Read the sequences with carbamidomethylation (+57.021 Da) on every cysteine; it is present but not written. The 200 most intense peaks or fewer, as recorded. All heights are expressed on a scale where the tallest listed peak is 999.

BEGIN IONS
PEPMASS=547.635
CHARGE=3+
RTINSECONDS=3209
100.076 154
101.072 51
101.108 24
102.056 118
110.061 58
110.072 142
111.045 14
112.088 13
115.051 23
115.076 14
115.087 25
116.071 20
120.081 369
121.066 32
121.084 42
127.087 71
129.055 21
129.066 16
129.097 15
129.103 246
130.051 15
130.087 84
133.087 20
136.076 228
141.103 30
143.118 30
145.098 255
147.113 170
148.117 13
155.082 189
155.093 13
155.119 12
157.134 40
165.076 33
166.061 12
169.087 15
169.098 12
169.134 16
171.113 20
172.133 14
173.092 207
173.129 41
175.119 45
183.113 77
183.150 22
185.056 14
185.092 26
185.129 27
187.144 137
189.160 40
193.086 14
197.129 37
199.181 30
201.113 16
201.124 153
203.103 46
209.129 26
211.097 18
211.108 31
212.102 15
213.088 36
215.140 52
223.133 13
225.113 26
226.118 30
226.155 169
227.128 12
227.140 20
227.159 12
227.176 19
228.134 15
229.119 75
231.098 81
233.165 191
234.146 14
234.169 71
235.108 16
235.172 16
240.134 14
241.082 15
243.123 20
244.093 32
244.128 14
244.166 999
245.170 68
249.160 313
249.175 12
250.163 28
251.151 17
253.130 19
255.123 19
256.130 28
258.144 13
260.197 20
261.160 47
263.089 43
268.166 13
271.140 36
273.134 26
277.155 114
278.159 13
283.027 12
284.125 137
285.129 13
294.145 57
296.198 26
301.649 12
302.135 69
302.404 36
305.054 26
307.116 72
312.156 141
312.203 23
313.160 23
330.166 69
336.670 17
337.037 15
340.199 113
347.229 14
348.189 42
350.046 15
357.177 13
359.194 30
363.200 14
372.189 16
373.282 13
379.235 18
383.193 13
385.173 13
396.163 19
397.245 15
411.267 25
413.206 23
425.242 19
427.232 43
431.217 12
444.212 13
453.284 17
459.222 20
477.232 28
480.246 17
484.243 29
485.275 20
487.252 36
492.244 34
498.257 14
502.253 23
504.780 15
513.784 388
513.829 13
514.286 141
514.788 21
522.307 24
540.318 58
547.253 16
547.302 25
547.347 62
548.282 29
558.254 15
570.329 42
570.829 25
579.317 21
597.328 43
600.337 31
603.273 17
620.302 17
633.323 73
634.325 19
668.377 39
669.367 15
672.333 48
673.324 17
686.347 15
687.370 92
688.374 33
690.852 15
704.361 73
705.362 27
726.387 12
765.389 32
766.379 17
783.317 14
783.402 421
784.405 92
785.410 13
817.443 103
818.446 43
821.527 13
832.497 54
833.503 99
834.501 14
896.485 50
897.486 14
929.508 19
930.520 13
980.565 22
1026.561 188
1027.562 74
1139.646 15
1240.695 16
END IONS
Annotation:
m/z 147.113: y1
m/z 244.166: y2
m/z 359.194: y3
m/z 487.252: y4
m/z 600.337: y5
m/z 687.370: y6
m/z 929.508: y7
m/z 1026.561: y8
m/z 513.784: y8 2+
m/z 1139.646: y9
m/z 570.329: y9 2+
m/z 1240.695: y10
m/z 173.092: b2
m/z 302.135: b3
m/z 502.253: b5
m/z 129.103: y1-H2O
m/z 130.087: y1-NH3
m/z 226.155: y2-H2O
m/z 227.140: y2-NH3
m/z 504.780: y8-H2O 2+
m/z 726.387: y12-NH3 2+
m/z 155.082: b2-H2O
m/z 284.125: b3-H2O
m/z 383.193: b4-H2O
m/z 484.243: b5-H2O
m/z 597.328: b6-H2O
m/z 690.852: b12-NH3 2+
m/z 145.098: a2
m/z 312.156: int TEV-H2O
m/z 330.166: int TEV
m/z 357.177: int IQD
m/z 427.232: int PK(gg)S
m/z 431.217: int TEVT
m/z 444.212: int SIQD
m/z 453.284: int LPK(gg)
m/z 540.318: int LPK(gg)S
m/z 668.377: int PK(gg)SIQ
m/z 783.402: int PK(gg)SIQD
m/z 101.072: imm. Q
m/z 101.108: imm. K
m/z 102.056: imm. E
m/z 148.117: y1 isotope
m/z 227.159: y2-H2O isotope
m/z 245.170: y2 isotope
m/z 285.129: b3-H2O isotope
m/z 313.160: int TEV-H2O isotope
m/z 514.286: y8 2+ isotope
m/z 514.788: y8 2+ 2nd isotope
m/z 570.829: y9 2+ isotope
m/z 688.374: y6 isotope
m/z 784.405: int PK(gg)SIQD isotope
m/z 785.410: int PK(gg)SIQD 2nd isotope
m/z 930.520: y7 isotope
m/z 1027.562: y8 isotope
Candidates, best first:
- ATEVTLPK(gg)SIQDPK, probability 99%
Modifications: a diglycine remnant of ubiquitin on K8; Formula: C71H121N19O25; Calculated monoisotopic mass: 1639.8781 Da; Matched intensity: 47%; Cleavages seen: 12 of 13; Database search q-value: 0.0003; Species: Homo sapiens; Order taken from the database: A1-T2

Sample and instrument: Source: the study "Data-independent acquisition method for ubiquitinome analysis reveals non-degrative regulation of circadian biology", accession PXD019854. Sample organism: Homo sapiens. Conditions of this sample: strain: U2OS; material: cells; treatment: MG132 (proteasome inhibitor); dose: 10 µM; time: 4 h; medium: DMEM with 10% fetal bovine serum; extract: diGly (K-ε-GG) antibody enrichment; fraction: pool P2. The peptides come from proteins digested with trypsin. The instrument was Q Exactive, and the fragmentation method was HCD.